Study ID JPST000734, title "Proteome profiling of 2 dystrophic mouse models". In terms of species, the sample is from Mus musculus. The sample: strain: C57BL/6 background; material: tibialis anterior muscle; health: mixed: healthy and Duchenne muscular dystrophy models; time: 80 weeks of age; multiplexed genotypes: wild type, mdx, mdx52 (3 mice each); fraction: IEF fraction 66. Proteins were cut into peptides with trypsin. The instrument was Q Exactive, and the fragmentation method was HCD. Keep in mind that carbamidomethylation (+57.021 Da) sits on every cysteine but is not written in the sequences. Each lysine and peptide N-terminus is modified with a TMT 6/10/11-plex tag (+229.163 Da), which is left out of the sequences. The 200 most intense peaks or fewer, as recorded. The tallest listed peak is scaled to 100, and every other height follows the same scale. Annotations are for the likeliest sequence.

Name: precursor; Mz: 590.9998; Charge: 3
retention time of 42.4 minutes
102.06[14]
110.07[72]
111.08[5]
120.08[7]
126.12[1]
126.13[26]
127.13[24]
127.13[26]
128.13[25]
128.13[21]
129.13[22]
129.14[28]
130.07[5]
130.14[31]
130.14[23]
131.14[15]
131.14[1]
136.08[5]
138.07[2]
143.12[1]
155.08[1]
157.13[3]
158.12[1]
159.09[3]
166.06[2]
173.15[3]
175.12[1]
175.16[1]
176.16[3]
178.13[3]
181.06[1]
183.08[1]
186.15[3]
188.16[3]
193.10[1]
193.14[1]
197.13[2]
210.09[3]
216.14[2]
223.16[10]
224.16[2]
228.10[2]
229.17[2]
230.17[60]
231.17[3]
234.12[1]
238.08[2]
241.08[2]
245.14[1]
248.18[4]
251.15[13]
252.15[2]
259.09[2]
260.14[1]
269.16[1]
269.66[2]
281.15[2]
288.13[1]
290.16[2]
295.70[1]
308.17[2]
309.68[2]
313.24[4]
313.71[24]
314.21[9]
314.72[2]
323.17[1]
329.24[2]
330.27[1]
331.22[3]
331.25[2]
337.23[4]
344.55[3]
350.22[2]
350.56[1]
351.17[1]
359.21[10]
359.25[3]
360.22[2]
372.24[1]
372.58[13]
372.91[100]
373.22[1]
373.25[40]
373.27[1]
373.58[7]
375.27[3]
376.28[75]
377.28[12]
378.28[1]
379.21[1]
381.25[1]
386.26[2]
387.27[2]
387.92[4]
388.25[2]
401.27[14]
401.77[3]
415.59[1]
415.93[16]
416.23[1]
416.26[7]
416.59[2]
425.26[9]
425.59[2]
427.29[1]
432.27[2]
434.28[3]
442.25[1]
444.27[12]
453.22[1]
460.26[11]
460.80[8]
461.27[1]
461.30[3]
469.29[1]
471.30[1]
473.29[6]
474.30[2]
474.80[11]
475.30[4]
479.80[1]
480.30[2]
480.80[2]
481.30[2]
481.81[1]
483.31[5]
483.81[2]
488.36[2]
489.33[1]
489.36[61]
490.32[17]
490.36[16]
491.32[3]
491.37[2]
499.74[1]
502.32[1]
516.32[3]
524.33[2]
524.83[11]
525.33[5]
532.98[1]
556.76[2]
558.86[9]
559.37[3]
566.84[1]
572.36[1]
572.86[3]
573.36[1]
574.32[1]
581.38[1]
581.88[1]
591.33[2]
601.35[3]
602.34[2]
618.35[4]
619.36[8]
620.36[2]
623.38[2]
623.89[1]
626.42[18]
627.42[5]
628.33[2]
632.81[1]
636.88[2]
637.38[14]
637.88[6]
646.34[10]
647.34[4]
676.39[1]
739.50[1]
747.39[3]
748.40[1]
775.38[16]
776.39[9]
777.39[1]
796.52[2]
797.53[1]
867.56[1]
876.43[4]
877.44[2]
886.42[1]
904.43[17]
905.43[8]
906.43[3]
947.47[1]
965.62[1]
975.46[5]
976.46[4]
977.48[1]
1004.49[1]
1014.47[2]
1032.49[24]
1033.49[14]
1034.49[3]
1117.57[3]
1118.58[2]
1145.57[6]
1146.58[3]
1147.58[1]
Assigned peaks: 102.06 imm. E | 110.07 imm. H | 111.08 imm. H isotope | 126.12 reporter ion | 126.13 reporter ion | 127.13 reporter ion | 127.13 reporter ion | 128.13 reporter ion | 128.13 reporter ion | 129.13 reporter ion | 129.14 reporter ion | 130.14 reporter ion | 130.14 reporter ion | 131.14 reporter ion | 131.14 reporter ion | 159.09 imm. W | 223.16 int. LH-CO | 224.16 int. LH-CO isotope | 230.17 tag ion | 231.17 tag ion isotope | 241.08 int. EE-H2O | 251.15 int. LH | 252.15 int. LH isotope | 259.09 int. EE | 260.14 int. TW-CO | 288.13 int. TW | 308.17 int. GLH | 313.71 y3 2+ | 314.21 y3 2+ isotope | 314.72 y3 2+ 2nd isotope | 331.22 a1 | 359.21 b1 | 359.25 y1-NH3 | 360.22 b1 isotope | 376.28 y1 | 377.28 y1 isotope | 378.28 y1 2nd isotope | 379.21 int. AGLH | 432.27 a2 | 434.28 y6 2+ | 442.25 b2-H2O | 460.26 b2 | 461.27 b2 isotope | 489.36 y2 | 490.36 y2 isotope | 491.37 y2 2nd isotope | 618.35 a3 | 626.42 y3 | 627.42 y3 isotope | 628.33 b3-H2O | 632.81 b9-H2O 2+ | 646.34 b3 | 647.34 b3 isotope | 739.50 y4 | 747.39 a4 | 748.40 a4 isotope | 775.38 b4 | 776.39 b4 isotope | 777.39 b4 2nd isotope | 796.52 y5 | 797.53 y5 isotope | 867.56 y6 | 876.43 a5 | 877.44 a5 isotope | 886.42 b5-H2O | 904.43 b5 | 905.43 b5 isotope | 906.43 b5 2nd isotope | 947.47 a6 | 975.46 b6 | 976.46 b6 isotope | 1004.49 a7 | 1014.47 b7-H2O | 1032.49 b7 | 1033.49 b7 isotope | 1034.49 b7 2nd isotope | 1145.57 b8 | 1146.58 b8 isotope | 1147.58 b8 2nd isotope
Matches: {"ETWEEAGLHLK": "99%"}
Mods: only the fixed ones
Monoisotopic mass: 1769.9718 Da
Explained intensity: 63%
From protein: Nucleotide triphosphate diphosphatase NUDT15 (Nudt15, Q8BG93)
Residues: 62-72
Species: Mus musculus
Precursor neutral mass: 1769.978 Da
Stretches of unproven order: none